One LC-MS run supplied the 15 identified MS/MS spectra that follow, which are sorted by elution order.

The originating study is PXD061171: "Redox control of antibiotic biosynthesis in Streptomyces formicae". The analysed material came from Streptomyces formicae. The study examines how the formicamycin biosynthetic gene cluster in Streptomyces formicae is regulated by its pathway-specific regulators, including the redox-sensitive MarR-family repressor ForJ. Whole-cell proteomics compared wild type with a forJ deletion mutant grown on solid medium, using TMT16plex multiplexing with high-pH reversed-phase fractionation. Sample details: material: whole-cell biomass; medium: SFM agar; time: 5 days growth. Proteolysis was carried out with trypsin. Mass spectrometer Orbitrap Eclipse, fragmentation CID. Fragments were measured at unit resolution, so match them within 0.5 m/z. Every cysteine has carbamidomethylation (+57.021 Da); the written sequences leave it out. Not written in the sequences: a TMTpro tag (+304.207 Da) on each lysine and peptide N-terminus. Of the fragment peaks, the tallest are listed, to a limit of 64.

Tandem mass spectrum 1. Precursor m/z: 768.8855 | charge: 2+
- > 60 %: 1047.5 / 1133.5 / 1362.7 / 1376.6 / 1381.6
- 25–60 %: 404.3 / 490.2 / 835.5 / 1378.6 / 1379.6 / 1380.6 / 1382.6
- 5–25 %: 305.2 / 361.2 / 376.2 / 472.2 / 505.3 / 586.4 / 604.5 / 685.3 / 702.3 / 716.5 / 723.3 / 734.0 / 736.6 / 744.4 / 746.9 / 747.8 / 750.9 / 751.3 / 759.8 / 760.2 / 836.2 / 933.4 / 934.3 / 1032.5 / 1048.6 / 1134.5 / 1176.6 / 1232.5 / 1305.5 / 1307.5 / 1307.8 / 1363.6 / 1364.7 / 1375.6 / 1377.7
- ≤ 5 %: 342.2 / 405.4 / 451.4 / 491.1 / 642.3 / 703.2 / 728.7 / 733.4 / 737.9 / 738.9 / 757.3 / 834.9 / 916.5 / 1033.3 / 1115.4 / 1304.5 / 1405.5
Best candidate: VTVCAPDEADR
Match confidence: 99%
Competing matches: none close
Ion assignments:
361.2: y3
376.2: a1
404.3: b1
405.4: b1 13C
472.2: y4-H2O
490.2: y4
491.1: y4 13C
505.3: b2
586.4: b3-H2O
604.5: b3
685.3: y6-NH3
702.3: y6
703.2: y6 13C
760.2: precursor-H2O++
835.5: b5
933.4: y8
934.3: y8 13C
1032.5: y9
1047.5: b7
1048.6: b7 13C
1115.4: y10-H2O
1133.5: y10
1134.5: y10 13C
1176.6: b8
1362.7: b10
1363.6: b10 13C

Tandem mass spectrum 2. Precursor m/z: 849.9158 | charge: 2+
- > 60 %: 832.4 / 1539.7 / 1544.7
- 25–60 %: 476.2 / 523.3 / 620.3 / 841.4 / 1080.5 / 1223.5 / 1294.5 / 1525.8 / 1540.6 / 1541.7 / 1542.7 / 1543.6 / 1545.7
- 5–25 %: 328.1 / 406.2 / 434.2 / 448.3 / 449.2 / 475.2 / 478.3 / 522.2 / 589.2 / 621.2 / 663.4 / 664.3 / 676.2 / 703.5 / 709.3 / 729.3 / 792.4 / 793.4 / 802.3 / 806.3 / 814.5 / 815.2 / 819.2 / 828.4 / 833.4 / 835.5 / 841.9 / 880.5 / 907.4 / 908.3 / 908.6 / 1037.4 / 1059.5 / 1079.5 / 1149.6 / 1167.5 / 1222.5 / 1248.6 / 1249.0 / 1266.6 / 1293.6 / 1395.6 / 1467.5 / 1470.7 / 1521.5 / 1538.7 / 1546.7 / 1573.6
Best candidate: TAWESAESVGSDR
Match confidence: 90%
Competing matches: none close
Ion assignments:
406.2: b1
434.2: y4
620.3: y6
663.4: b3
792.4: b4
802.3: y8-H2O
841.4: precursor-H2O++
907.4: y9
908.3: y9 13C
1079.5: b7
1222.5: y11
1293.6: y12

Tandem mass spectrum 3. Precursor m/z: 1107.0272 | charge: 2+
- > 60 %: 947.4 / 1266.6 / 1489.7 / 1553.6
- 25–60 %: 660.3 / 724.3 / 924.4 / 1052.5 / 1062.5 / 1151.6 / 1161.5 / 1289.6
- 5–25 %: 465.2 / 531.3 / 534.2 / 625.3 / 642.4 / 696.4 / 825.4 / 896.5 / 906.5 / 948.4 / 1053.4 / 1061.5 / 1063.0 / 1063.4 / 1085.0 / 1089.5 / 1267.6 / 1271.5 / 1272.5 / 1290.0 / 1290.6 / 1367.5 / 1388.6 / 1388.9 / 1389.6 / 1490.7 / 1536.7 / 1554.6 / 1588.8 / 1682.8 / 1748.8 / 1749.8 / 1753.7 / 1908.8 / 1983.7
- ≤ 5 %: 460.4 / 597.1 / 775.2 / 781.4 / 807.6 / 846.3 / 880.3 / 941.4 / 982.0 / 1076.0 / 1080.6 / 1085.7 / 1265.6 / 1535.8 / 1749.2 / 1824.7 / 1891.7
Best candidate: CCVTVQVDTADEAAVDR
Match confidence: 99%
Competing matches: none close
Ion assignments:
460.4: y4
465.2: b1
531.3: y5
597.1: a2
625.3: b2
642.4: y6-H2O
660.3: y6
696.4: a3
724.3: b3
775.2: y7
825.4: b4
846.3: y8
896.5: a5
906.5: b5-H2O
924.4: b5
947.4: y9
948.4: y9 13C
1052.5: b6
1053.4: b6 13C
1062.5: y10
1151.6: b7
1161.5: y11
1266.6: b8
1267.6: b8 13C
1271.5: y12-H2O
1272.5: y12-NH3
1289.6: y12
1367.5: b9
1388.6: y13
1489.7: y14
1490.7: y14 13C
1535.8: b11-H2O
1536.7: b11-NH3
1553.6: b11
1554.6: b11 13C
1588.8: y15
1682.8: b12
1748.8: y16
1753.7: b13
1824.7: b14

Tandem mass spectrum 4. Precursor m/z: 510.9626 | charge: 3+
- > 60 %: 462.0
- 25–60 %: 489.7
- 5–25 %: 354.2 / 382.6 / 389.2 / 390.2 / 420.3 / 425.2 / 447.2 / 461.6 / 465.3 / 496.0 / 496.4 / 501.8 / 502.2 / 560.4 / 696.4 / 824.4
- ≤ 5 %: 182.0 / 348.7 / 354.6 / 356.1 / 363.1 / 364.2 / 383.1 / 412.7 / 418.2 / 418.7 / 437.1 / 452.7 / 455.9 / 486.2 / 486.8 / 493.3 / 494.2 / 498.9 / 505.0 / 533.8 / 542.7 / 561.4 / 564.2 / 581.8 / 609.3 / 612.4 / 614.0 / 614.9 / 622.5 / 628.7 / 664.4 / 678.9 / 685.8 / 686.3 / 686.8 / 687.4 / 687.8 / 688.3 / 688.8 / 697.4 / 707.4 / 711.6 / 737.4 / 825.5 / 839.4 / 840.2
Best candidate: AALM[Oxidation]GASLAHLR
Match confidence: 90%
Competing matches: none close
Ion assignments:
348.7: y6++
354.2: b4++
382.6: b5++
412.7: y8++
418.2: b6++
425.2: y3
447.2: b2
462.0: b7++
496.4: y4
560.4: b3
561.4: b3 13C
609.3: y5
622.5: b10++
678.9: b11++
696.4: y6
697.4: y6 13C
824.4: y8
825.5: y8 13C

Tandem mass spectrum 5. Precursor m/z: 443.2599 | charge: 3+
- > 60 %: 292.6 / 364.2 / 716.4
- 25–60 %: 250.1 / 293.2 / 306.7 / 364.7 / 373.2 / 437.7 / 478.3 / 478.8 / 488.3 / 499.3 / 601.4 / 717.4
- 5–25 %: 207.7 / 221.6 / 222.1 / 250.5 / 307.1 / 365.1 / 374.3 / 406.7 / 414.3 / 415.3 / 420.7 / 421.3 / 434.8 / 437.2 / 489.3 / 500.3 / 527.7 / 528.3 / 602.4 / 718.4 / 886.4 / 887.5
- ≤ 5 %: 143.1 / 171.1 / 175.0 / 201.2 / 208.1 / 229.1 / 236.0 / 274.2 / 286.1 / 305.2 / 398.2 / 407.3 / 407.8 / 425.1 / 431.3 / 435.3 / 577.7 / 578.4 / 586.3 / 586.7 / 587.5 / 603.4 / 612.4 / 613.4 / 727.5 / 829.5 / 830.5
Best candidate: HGIDLDVVR
Match confidence: 99%
Competing matches: none close
Ion assignments:
221.6: b1++
250.1: b2++
274.2: y2
306.7: b3++
364.2: b4++
373.2: y3
374.3: y3 13C
414.3: a1
420.7: b5++
437.7: precursor-H2O+++
478.3: b6++
488.3: y4
499.3: b2
500.3: b2 13C
601.4: y5
602.4: y5 13C
612.4: b3
716.4: y6
727.5: b4
829.5: y7

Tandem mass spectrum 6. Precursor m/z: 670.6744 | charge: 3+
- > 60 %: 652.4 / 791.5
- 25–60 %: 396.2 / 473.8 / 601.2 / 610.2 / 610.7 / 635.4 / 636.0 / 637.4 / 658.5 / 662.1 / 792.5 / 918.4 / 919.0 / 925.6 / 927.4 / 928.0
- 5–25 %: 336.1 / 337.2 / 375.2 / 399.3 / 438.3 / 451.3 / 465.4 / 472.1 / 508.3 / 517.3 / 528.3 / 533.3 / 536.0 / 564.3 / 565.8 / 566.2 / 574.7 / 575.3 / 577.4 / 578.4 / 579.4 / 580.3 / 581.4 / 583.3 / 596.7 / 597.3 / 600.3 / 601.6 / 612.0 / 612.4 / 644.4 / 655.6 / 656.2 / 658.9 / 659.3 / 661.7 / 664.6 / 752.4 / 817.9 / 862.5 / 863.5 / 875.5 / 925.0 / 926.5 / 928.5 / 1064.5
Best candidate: IDIDGGASDAPYEQVR
Match confidence: 90%
Competing matches: none close
Ion assignments:
517.3: b8++
533.3: b2
596.7: y11++
610.7: b10++
658.9: b11++
791.5: y6
792.5: y6 13C
862.5: y7
863.5: y7 13C
875.5: b6
1064.5: y9

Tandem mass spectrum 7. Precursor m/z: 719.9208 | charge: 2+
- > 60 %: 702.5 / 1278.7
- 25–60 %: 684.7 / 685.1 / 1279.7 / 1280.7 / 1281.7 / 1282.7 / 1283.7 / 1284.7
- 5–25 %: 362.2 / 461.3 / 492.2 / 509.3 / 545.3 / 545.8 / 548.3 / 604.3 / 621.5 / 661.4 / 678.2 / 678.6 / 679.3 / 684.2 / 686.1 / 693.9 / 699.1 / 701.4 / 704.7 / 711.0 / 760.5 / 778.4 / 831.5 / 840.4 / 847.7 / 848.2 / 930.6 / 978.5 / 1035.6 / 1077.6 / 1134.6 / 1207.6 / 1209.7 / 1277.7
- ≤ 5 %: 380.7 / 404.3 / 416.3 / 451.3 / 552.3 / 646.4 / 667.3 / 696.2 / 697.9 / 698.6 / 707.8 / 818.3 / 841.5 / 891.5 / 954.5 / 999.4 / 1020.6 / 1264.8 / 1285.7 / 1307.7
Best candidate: GVSLVAVGGYGR
Match confidence: 90%
Competing matches: none close
Ion assignments:
362.2: b1
461.3: b2
492.2: y5-NH3
509.3: y5
548.3: b3
661.4: b4
679.3: y7
711.0: precursor-H2O++
760.5: b5
778.4: y8
831.5: b6
891.5: y9
930.6: b7
978.5: y10
1077.6: y11
1207.6: b10
1264.8: b11

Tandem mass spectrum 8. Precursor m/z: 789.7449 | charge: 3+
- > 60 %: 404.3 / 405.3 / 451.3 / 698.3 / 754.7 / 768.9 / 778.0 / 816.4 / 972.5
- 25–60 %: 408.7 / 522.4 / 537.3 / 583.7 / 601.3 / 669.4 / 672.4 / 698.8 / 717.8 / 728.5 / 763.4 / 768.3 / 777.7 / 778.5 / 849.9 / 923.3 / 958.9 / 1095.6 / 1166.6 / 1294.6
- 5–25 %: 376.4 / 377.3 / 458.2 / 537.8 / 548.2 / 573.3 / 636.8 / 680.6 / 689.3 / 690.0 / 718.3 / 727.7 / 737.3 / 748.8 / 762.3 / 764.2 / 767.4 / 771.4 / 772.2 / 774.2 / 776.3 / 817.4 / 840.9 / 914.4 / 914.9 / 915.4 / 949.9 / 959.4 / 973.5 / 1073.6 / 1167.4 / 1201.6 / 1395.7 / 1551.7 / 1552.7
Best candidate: FDLTNAEAQTGVM[Oxidation]M[Oxidation]AK
Match confidence: 99%
Competing matches: none close
Ion assignments:
408.7: y4++
451.3: y1
458.2: y5++
522.4: y2
537.3: y7++
583.7: b8++
601.3: y8++
636.8: y9++
669.4: y3
689.3: b10-H2O++
698.3: b10++
717.8: b11-H2O++
737.3: y11++
763.4: b4-H2O
764.2: b4-H2O 13C
767.4: b12-H2O++
776.3: b12++
816.4: y4
817.4: y4 13C
840.9: b13-H2O++
849.9: b13++
914.4: b14-H2O++
915.4: y5
923.3: b14++
959.4: b15++
972.5: y6
973.5: y6 13C
1073.6: y7
1095.6: b7
1166.6: b8
1167.4: b8 13C
1201.6: y8
1294.6: b9
1395.7: b10
1551.7: b12
1552.7: b12 13C

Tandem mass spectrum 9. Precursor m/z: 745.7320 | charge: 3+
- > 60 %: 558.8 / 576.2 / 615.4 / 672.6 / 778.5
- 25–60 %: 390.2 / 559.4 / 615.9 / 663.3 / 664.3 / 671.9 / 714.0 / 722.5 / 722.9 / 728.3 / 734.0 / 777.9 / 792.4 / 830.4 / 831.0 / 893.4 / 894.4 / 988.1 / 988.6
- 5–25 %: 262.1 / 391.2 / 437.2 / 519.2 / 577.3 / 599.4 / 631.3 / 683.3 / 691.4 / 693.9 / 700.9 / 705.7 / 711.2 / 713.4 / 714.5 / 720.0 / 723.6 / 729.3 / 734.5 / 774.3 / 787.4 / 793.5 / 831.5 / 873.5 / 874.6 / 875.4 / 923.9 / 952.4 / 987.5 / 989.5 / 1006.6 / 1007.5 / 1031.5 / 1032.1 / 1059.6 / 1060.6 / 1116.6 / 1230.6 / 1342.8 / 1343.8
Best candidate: VQELVDAGLLTESGEGASR
Match confidence: 99%
Competing matches: none close
Ion assignments:
262.1: y2
390.2: y4
391.2: y4 13C
519.2: y5
558.8: b8++
576.2: y6
577.3: y6 13C
615.4: b9++
663.3: y7
664.3: y7 13C
671.9: b10++
713.4: b11-H2O++
722.5: b11++
774.3: y8-H2O
777.9: b12-H2O++
787.4: b12++
792.4: y8
793.5: y8 13C
830.4: b13++
873.5: b5
875.4: y9-H2O
893.4: y9
894.4: y9 13C
987.5: b17++
988.6: b6
989.5: b6 13C
1006.6: y10
1007.5: y10 13C
1031.5: b18++
1059.6: b7
1060.6: b7 13C
1116.6: b8
1342.8: b10
1343.8: b10 13C

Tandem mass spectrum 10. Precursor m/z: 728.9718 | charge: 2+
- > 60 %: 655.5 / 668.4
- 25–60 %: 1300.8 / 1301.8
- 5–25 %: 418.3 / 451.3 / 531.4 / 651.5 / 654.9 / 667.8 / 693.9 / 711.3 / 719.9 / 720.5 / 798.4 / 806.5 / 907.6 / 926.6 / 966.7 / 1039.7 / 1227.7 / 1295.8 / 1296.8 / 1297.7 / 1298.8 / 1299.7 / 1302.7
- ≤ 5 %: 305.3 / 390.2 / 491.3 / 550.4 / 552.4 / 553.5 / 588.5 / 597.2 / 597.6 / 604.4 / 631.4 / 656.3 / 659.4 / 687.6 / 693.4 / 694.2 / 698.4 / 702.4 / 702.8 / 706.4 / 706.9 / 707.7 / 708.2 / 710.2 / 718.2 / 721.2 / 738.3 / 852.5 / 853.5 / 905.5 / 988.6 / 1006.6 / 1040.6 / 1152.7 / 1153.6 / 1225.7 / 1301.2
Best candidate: LIGAFTVK
Match confidence: 99%
Competing matches: none close
Ion assignments:
390.2: a1
418.3: b1
451.3: y1
531.4: b2
550.4: y2
588.5: b3
631.4: a4
651.5: y3
659.4: b4
719.9: precursor-H2O++
798.4: y4
806.5: b5
852.5: y5-NH3
907.6: b6
926.6: y6
988.6: b7-H2O
1006.6: b7
1039.7: y7
1040.6: y7 13C

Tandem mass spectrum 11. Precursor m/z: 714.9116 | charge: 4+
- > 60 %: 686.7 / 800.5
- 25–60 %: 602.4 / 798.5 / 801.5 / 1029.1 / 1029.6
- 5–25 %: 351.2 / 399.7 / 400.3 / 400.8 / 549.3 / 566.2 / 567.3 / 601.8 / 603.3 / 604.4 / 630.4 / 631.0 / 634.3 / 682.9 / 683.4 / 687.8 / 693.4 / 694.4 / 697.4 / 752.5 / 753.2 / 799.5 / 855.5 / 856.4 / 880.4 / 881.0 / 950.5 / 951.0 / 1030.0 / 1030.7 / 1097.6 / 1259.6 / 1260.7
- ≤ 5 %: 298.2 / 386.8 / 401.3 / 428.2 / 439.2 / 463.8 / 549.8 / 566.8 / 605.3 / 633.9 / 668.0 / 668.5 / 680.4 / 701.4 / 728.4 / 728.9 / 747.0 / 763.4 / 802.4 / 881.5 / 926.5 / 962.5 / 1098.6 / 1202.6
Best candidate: ALDPVPVTPQAVPVLEAGPVPTQTR
Match confidence: 90%
Competing matches: none close
Ion assignments:
351.2: y6++ or b4++
399.7: y7++
428.2: y8++
463.8: y9++
602.4: y5
603.3: y5 13C
604.4: b3
605.3: b3 13C
634.3: y12++
682.9: y13++
747.0: b12++
798.5: y7
799.5: y7 13C
800.5: b5
801.5: b5 13C
855.5: y8
856.4: y8 13C
880.4: y17++
926.5: y9
1029.6: y20++
1097.6: b8
1098.6: b8 13C

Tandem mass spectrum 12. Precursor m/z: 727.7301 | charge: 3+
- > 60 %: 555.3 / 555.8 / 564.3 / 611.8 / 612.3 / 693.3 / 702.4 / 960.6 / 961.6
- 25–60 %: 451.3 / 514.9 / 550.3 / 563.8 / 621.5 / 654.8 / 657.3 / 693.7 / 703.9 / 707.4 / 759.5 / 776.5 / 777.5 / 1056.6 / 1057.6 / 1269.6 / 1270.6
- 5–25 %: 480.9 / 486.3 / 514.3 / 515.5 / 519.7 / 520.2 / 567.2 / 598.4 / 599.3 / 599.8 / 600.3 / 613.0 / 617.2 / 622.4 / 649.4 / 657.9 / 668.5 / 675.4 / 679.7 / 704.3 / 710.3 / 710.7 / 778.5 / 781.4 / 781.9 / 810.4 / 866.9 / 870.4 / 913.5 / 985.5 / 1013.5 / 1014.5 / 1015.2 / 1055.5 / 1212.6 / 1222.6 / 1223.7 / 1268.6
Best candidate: AWITHGGVADFYTVLAR
Match confidence: 90%
Competing matches: none close
Ion assignments:
514.3: b7++
563.8: b8++
599.8: b9++
657.3: b3-H2O or b10++
675.4: b3
704.3: y6-H2O
776.5: b4
810.4: y15++
913.5: b5
1055.5: y9
1268.6: y12

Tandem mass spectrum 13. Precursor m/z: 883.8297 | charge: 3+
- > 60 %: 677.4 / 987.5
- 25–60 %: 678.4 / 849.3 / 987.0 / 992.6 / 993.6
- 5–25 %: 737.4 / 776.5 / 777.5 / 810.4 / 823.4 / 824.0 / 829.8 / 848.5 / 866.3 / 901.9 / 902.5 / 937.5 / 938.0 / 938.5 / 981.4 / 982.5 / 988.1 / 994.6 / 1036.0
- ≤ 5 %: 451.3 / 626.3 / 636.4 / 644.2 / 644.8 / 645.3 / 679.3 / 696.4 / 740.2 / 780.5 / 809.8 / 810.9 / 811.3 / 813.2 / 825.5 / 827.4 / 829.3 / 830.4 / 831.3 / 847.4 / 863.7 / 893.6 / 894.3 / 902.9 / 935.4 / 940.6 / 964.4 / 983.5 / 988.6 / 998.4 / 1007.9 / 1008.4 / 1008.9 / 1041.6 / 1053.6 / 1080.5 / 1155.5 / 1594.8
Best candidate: GVTAFLVPGDADGLNAAVPEK
Match confidence: 90%
Competing matches: none close
Ion assignments:
451.3: y1
677.4: y3
678.4: y3 13C
776.5: y4
777.5: y4 13C
780.5: b5
829.8: y14++
847.4: y5
893.6: b6
902.5: b16++
938.0: b17++
987.5: b18++
992.6: b7
993.6: b7 13C

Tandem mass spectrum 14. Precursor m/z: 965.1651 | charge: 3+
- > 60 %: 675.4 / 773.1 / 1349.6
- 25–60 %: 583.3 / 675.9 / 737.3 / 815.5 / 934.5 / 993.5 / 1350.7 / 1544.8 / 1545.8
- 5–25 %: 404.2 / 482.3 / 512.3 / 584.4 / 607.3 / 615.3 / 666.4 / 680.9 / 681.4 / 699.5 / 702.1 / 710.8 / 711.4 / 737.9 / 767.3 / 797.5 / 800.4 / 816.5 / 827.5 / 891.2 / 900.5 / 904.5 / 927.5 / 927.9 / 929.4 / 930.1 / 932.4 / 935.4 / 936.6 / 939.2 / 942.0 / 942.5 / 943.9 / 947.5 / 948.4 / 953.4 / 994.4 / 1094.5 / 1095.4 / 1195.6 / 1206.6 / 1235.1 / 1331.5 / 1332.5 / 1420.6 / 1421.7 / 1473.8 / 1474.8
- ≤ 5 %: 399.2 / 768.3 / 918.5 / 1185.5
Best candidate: YFSLFPPGFLAPGTTPEEGVYSGR
Match confidence: 90%
Competing matches: none close
Ion assignments:
482.3: y4
615.3: b2
666.4: y13-H2O++
675.4: y13++
680.9: b9++
710.8: y14++
737.3: b10++
767.3: y7
768.3: y7 13C
773.1: b11++
797.5: b4-H2O
815.5: b4
816.5: b4 13C
900.5: b14++
934.5: a5
942.0: b15-H2O++
993.5: y9
994.4: y9 13C
1094.5: y10
1095.4: y10 13C
1195.6: y11
1206.6: b20++
1331.5: b22++ or y13-H2O
1349.6: y13
1350.7: y13 13C
1420.6: y14
1421.7: y14 13C
1473.8: b10
1474.8: b10 13C
1544.8: b11
1545.8: b11 13C

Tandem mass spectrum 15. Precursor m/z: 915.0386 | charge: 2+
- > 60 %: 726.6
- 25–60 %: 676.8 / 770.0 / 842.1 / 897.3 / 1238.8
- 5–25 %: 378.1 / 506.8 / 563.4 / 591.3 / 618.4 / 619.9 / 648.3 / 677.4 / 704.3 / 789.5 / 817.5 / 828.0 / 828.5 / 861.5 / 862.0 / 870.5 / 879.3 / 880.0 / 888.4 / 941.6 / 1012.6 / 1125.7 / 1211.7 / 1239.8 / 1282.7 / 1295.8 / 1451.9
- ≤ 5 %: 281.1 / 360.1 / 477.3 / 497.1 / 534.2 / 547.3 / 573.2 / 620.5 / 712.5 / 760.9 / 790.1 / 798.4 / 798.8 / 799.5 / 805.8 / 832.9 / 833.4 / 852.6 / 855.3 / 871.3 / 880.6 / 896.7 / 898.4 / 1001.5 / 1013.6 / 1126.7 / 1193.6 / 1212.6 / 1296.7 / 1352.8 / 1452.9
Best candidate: ELAPLLALLGGVSGSGA
Match confidence: 99%
Competing matches: none close
Ion assignments:
360.1: y5-H2O
378.1: y5
477.3: y6
534.2: y7
547.3: b2
573.2: y8-H2O
591.3: y8
618.4: b3
704.3: y9
799.5: y10-H2O
817.5: y10
828.5: b5
870.5: y11-H2O
871.3: y11-H2O 13C
888.4: y11
941.6: b6
1001.5: y12
1012.6: b7
1013.6: b7 13C
1125.7: b8
1126.7: b8 13C
1193.6: y14-H2O
1211.7: y14
1212.6: y14 13C
1238.8: b9
1239.8: b9 13C
1282.7: y15
1295.8: b10
1296.7: b10 13C
1352.8: b11
1451.9: b12
1452.9: b12 13C